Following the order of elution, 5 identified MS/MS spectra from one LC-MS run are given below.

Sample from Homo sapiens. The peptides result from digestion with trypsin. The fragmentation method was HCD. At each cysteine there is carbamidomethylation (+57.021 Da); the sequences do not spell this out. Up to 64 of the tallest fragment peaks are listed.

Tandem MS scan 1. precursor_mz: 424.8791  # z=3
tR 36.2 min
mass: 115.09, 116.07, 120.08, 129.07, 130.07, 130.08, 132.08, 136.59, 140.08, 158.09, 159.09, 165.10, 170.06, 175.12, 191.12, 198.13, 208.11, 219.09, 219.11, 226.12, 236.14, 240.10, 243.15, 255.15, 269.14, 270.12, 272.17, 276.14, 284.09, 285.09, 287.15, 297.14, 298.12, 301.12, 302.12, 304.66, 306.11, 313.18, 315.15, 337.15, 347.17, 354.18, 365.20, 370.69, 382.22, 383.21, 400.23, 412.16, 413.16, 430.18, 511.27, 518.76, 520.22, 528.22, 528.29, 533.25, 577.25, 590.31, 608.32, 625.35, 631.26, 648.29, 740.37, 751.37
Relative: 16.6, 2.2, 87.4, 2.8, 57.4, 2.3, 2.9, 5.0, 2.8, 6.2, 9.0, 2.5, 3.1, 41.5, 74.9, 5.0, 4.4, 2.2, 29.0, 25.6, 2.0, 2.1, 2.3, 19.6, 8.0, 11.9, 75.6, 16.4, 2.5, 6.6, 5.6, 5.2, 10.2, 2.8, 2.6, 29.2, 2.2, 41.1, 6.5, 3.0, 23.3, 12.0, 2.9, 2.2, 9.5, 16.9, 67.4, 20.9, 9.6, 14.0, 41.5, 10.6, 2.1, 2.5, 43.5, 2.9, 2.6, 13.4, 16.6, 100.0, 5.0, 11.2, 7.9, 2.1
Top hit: AFQWDPQQPR
Confidence in the match: very strong
Modifications: none; Mass error: +8.4 ppm
Ion assignments:
m/z 175.12: y1
m/z 272.17: y2
m/z 136.59: y2^2
m/z 400.23: y3
m/z 528.29: y4
m/z 625.35: y5
m/z 313.18: y5^2
m/z 740.37: y6
m/z 370.69: y6^2
m/z 219.11: b2
m/z 347.17: b3
m/z 533.25: b4
m/z 648.29: b5
m/z 158.09: y1-NH3
m/z 255.15: y2-NH3
m/z 382.22: y3-H2O
m/z 383.21: y3-NH3
m/z 511.27: y4-NH3
m/z 608.32: y5-NH3
m/z 304.66: y5-NH3^2
m/z 518.76: y8-H2O^2
m/z 631.26: b5-NH3
m/z 191.12: a2
m/z 198.13: internal-PQ-CO
m/z 226.12: internal-PQ
m/z 276.14: internal-FQ
m/z 287.15: internal-QW-CO
m/z 302.12: internal-WD
m/z 315.15: internal-QW
m/z 354.18: internal-PQQ
m/z 430.18: internal-QWD
m/z 577.25: internal-FQWD
m/z 120.08: imm F
m/z 159.09: imm W

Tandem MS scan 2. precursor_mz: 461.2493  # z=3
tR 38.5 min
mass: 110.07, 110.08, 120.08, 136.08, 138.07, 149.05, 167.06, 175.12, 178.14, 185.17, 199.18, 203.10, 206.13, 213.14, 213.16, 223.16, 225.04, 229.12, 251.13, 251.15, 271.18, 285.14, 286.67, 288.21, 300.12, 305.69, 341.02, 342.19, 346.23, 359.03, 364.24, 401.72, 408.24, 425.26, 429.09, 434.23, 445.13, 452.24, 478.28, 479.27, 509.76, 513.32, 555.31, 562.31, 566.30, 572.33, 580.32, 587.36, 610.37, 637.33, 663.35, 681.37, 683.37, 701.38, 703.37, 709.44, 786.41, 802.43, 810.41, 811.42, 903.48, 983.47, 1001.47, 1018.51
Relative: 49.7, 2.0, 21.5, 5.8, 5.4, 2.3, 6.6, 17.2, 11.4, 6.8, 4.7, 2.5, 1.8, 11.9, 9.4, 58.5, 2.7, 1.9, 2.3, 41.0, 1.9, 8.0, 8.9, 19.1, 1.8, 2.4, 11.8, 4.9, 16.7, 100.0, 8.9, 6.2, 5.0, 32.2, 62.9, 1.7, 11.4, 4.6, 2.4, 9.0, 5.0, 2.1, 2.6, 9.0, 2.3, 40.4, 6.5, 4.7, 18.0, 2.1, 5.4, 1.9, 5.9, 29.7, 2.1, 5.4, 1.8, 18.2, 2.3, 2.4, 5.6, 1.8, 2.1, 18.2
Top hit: HILN[Deamidated]TTEFHLR
Confidence in the match: very strong
Modifications: deamidation on N4; Mass error: +8.0 ppm
Ion assignments:
m/z 175.12: y1
m/z 288.21: y2
m/z 425.26: y3
m/z 213.14: y3^2
m/z 572.33: y4
m/z 286.67: y4^2
m/z 701.38: y5
m/z 802.43: y6
m/z 401.72: y6^2
m/z 903.48: y7
m/z 452.24: y7^2
m/z 1018.51: y8
m/z 509.76: y8^2
m/z 566.30: y9^2
m/z 251.15: b2
m/z 364.24: b3
m/z 479.27: b4
m/z 580.32: b5
m/z 681.37: b6
m/z 810.41: b7
m/z 271.18: y2-NH3
m/z 408.24: y3-NH3
m/z 555.31: y4-NH3
m/z 683.37: y5-H2O
m/z 342.19: y5-H2O^2
m/z 1001.47: y8-NH3
m/z 346.23: b3-H2O
m/z 562.31: b5-H2O
m/z 663.35: b6-H2O
m/z 223.16: a2
m/z 203.10: internal-TT
m/z 229.12: internal-LN[Deamidated]
m/z 285.14: internal-FH
m/z 110.07: imm H
m/z 120.08: imm F

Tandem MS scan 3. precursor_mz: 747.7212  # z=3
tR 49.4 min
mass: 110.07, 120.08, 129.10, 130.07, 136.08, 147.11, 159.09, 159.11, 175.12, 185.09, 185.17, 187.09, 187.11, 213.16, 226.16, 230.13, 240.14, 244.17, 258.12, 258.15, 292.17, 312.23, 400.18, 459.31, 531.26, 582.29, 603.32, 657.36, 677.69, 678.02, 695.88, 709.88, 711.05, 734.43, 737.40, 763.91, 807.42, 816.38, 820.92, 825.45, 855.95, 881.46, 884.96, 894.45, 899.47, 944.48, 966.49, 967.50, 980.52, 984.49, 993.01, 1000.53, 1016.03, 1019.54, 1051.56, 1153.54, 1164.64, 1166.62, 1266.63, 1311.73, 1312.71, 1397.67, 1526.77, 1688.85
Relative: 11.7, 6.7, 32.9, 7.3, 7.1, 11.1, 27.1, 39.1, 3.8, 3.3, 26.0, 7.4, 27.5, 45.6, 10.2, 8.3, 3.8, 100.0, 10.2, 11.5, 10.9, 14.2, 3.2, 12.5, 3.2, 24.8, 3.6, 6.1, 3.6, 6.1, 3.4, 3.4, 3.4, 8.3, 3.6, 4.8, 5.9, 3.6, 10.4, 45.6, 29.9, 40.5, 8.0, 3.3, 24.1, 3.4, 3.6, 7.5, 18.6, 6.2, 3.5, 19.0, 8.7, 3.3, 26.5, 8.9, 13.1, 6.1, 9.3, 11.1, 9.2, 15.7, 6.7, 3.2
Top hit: SVAWSPSSQFLAVGSYDGKVR
Confidence in the match: very strong
Modifications: none; Mass error: +8.6 ppm
Ion assignments:
m/z 175.12: y1
m/z 459.31: y4
m/z 737.40: y6
m/z 881.46: y8
m/z 980.52: y9
m/z 1051.56: y10
m/z 1164.64: y11
m/z 1311.73: y12
m/z 763.91: y14^2
m/z 807.42: y15^2
m/z 855.95: y16^2
m/z 899.47: y17^2
m/z 187.11: b2
m/z 258.15: b3
m/z 531.26: b5
m/z 984.49: b19^2
m/z 240.14: b3-H2O
m/z 159.11: a2
m/z 400.18: internal-PSSQ
m/z 120.08: imm F
m/z 136.08: imm Y
m/z 159.09: imm W

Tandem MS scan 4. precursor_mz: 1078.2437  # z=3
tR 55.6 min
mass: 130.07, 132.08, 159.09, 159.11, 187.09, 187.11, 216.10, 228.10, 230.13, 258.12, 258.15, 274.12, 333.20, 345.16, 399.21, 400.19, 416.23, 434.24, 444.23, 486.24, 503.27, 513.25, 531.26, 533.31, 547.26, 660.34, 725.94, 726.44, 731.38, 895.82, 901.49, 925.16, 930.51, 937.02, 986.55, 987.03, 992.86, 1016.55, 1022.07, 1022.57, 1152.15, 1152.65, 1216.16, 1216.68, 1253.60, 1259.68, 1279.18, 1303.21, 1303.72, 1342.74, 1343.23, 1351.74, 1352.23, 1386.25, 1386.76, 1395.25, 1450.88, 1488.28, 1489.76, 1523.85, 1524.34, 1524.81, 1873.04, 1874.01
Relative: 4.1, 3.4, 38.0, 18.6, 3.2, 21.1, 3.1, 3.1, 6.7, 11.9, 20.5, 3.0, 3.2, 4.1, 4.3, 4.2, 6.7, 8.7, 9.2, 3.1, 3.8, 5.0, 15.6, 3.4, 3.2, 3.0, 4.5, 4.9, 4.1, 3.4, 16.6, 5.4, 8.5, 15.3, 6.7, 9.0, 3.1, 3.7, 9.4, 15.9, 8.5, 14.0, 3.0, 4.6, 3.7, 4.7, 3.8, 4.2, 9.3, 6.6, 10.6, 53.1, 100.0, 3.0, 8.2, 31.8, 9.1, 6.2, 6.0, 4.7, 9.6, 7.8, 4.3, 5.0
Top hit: SVAWSPSSQFLAVGSYDGKVRILNHVTWK
Confidence in the match: very strong
Modifications: none; Mass error: +8.1 ppm
Ion assignments:
m/z 333.20: y2
m/z 434.24: y3
m/z 533.31: y4
m/z 1450.88: y12
m/z 725.94: y12^2
m/z 1873.04: y16
m/z 937.02: y16^2
m/z 986.55: y17^2
m/z 1022.07: y18^2
m/z 1152.15: y20^2
m/z 1259.68: y22^2
m/z 1303.21: y23^2
m/z 1351.74: y24^2
m/z 1395.25: y25^2
m/z 1488.28: y26^2
m/z 187.11: b2
m/z 258.15: b3
m/z 444.23: b4
m/z 531.26: b5
m/z 416.23: y3-H2O
m/z 1342.74: y24-H2O^2
m/z 1343.23: y24-NH3^2
m/z 1386.25: y25-H2O^2
m/z 513.25: b5-H2O
m/z 159.11: a2
m/z 503.27: a5
m/z 216.10: internal-SQ
m/z 230.13: internal-AW-CO
m/z 258.12: internal-AW
m/z 274.12: internal-WS
m/z 345.16: internal-AWS
m/z 400.19: internal-PSSQ
m/z 547.26: internal-PSSQF
m/z 660.34: internal-PSSQFL
m/z 159.09: imm W
m/z 726.44: y12^2 M+1
m/z 1022.57: y18^2 M+1
m/z 1152.65: y20^2 M+1
m/z 1303.72: y23^2 M+1
m/z 1352.23: y24^2 M+1
m/z 1386.76: y25-H2O^2 M+1

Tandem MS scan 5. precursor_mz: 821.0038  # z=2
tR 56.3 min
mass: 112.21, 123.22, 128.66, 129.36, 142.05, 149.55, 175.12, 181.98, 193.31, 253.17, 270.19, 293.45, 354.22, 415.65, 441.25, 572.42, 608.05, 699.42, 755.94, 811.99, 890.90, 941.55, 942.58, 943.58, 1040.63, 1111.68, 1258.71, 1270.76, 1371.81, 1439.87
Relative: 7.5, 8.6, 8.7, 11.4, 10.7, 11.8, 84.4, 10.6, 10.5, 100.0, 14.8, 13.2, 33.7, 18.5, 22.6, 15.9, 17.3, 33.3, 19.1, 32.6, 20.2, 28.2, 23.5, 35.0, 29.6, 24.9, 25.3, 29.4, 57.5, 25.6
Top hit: LRLFAVLEQLSPVR
Confidence in the match: strong
Modifications: none; Mass error: +9.6 ppm
Ion assignments:
m/z 175.12: y1
m/z 699.42: y6
m/z 941.55: y8
m/z 1371.81: y12
m/z 270.19: b2
m/z 942.58: b8
m/z 1270.76: b11
m/z 354.22: y3-NH3
m/z 441.25: y4-NH3
m/z 755.94: y13-NH3^2
m/z 253.17: b2-NH3
m/z 811.99: parent-H2O^2